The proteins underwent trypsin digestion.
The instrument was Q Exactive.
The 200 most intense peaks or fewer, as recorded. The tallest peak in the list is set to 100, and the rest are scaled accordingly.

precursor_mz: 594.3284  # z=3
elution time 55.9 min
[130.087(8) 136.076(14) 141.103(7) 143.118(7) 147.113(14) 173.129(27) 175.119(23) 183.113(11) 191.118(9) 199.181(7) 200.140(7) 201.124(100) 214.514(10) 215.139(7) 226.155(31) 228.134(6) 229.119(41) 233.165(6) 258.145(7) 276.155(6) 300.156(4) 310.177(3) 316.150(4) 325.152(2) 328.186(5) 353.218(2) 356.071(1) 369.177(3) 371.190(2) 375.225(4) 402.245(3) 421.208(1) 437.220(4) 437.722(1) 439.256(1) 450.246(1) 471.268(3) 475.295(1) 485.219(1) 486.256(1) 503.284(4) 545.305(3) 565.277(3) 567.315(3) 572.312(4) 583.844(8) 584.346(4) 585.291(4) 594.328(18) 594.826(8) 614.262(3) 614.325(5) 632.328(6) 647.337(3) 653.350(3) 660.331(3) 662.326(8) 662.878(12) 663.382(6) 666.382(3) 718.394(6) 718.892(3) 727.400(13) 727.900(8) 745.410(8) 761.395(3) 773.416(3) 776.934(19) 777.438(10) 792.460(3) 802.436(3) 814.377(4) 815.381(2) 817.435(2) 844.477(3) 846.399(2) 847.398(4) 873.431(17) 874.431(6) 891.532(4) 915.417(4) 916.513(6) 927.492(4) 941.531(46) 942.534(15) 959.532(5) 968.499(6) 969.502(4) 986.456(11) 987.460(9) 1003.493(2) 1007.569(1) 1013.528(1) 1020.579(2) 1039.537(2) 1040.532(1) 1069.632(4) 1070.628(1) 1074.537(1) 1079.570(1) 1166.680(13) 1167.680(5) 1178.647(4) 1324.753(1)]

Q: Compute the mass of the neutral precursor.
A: 1779.963 Da, obtained as 3 × (m/z − 1.00728).

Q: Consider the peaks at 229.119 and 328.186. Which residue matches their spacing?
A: A difference of 99.067 is observed; it matches valine (V), residue mass 99.068.

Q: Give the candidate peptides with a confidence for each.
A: DLVESAPKPVLEQVEK
Assignment confidence: 99%

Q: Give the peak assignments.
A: 201.124 a2, 941.531 y8, 229.119 b2, 226.155 internal PK, 776.934 y14++, 594.328 parent+++, 942.534 y8 13C, 147.113 y1, 727.400 y13++, 1166.680 y10, 662.878 y12++, 777.438 y14++ 13C, 583.844 y10++, 130.087 y1-NH3, 745.410 y6, 727.900 y13++ 13C, 258.145 y2-H2O, 200.140 internal QV-CO, 228.134 internal QV, 632.328 y5, 663.382 y12++ 13C, 718.394 y13-H2O++, 276.155 y2, 1167.680 y10 13C, 328.186 b3, 503.284 y4, 316.150 internal VES, 375.225 y3, 584.346 y10++ 13C, 1069.632 y9, 718.892 y13-H2O++ 13C, 666.382 internal PVLEQV, 471.268 y8++, 567.315 internal PVLEQ, 310.177 b3-H2O, 844.477 y7, 371.190 internal LEQ, 486.256 y4-NH3, 1324.753 y12, 439.256 internal PVLE, 1070.628 y9 13C

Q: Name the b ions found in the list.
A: b2 and b3.

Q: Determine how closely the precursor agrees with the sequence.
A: The m/z should be 594.3279 in theory, so the error is +0.9 ppm.